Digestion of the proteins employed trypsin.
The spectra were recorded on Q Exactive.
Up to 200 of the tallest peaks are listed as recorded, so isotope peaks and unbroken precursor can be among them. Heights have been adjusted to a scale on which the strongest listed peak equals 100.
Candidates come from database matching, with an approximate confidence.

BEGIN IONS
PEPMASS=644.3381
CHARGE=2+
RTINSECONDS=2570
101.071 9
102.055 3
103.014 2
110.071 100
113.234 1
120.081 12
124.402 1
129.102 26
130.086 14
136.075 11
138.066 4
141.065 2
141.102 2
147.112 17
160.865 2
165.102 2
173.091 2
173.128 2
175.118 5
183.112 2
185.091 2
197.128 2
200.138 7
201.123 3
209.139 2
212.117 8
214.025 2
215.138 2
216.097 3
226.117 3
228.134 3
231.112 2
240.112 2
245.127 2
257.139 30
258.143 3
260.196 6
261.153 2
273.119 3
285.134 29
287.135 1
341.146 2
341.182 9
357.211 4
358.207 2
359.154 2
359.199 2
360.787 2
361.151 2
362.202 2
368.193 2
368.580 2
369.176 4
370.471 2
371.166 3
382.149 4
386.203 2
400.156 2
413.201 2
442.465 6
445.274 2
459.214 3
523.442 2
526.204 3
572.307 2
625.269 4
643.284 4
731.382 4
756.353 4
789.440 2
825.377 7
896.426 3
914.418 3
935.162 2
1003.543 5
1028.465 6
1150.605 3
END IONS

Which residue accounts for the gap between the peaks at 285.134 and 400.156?
The spacing comes out at 115.022. That corresponds to asparagine (N) with deamidation, residue mass 115.027.

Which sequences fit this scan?
HFN[Deamidated]GSVLSANIK (near certain, 99%)

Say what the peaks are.
110.071 is imm(H); 120.081 is imm(F); 129.102 is y1-H2O; 130.086 is y1-NH3; 147.112 is y1; 173.128 is internal-LS-CO; 183.112 is internal-LS-H2O; 200.138 is internal-NI-CO; 201.123 is internal-LS; 228.134 is internal-NI; 257.139 is a2; 258.143 is a2 iso1; 260.196 is y2; 273.119 is internal-SAN; 285.134 is b2; 357.211 is y3-NH3; 359.154 is internal-N[Deamidated]GSV; 382.149 is b3-H2O; 386.203 is internal-LSAN; 400.156 is b3; 413.201 is b8-H2O²⁺; 445.274 is y4; 526.204 is b5-H2O; 625.269 is b6-H2O; 756.353 is b7; 825.377 is b8-H2O; 896.426 is b9-H2O; 914.418 is b9; 1003.543 is y10; 1028.465 is b10; 1150.605 is y11

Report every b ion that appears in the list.
b2, b3, b7, b9 and b10.

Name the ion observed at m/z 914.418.
The peak at m/z 914.418 comes from b9, that is, the first 9 residues (HFNGSVLSA), charge 1+.